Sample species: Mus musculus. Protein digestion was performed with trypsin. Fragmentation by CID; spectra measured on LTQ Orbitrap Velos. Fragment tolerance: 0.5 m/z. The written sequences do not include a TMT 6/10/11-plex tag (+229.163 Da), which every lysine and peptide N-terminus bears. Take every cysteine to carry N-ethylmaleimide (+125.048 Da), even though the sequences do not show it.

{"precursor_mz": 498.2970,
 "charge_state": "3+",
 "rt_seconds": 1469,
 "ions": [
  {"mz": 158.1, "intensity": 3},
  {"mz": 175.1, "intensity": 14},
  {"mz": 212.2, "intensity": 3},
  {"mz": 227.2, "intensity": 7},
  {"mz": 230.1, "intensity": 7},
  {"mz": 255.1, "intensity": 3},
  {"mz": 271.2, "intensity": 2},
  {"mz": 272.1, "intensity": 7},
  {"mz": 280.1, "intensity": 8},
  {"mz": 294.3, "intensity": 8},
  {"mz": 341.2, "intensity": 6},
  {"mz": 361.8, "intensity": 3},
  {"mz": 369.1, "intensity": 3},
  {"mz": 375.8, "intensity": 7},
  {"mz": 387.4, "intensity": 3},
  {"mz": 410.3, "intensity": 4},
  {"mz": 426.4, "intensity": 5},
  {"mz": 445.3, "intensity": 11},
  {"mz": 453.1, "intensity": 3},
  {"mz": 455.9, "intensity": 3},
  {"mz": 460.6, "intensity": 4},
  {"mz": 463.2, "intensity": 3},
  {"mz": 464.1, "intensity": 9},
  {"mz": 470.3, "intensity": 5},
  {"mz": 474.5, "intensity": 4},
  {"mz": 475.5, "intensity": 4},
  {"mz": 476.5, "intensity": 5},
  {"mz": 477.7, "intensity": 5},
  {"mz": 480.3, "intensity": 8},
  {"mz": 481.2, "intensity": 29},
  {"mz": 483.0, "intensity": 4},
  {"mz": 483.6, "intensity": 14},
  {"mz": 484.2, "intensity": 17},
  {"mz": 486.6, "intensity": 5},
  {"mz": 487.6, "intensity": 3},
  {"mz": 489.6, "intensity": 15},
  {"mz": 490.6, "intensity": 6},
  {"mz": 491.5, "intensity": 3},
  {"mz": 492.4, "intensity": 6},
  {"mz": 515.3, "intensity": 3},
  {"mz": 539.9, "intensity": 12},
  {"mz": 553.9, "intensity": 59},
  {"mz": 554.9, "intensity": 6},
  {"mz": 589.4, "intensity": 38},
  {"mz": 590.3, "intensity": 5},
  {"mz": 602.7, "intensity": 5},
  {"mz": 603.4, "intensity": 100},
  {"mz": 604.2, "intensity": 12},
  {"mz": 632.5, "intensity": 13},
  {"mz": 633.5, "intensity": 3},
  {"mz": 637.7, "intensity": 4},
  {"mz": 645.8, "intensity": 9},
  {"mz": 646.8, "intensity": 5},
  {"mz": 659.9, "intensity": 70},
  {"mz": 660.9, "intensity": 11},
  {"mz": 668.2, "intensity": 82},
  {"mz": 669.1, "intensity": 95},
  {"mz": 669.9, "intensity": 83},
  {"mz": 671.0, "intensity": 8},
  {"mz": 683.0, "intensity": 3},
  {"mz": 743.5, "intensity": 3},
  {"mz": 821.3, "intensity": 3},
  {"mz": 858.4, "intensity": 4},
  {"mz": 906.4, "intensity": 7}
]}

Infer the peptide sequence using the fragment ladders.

For precursor m/z 498.2970 and charge 3+: neutral mass 1491.869 Da.

y-ion series, C-terminus onward, starting at 19.018 (water plus a proton):
y1 175.1: +156.1 = R
y3 387.4: +212.3 = a gap that fits D + P, or L/I + V (order open)
y4 515.3: +127.9 = Q
y5 743.5: +228.2 = C(+125.05)
y6 906.4: +162.9 = Y
Subtracting the last y ion from MH+: 586.5 = K(+229.16) with the terminal +229.16

These steps get as far as KYCQ<gap 212.3>R, leaving the gaps open.

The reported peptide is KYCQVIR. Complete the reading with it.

The gap of 212.3 is VI, calculated 212.152.
The whole peptide comes to 1491.864 Da, against 1491.869 measured.

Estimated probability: 0.99
Marked peaks: 603.4: b5++; 659.9: b6++; 553.9: b4++; 175.1: y1+; 294.3: b1++; 906.4: y6+; 387.4: y3+; 515.3: y4+; 743.5: y5+; 271.2: y2-NH3+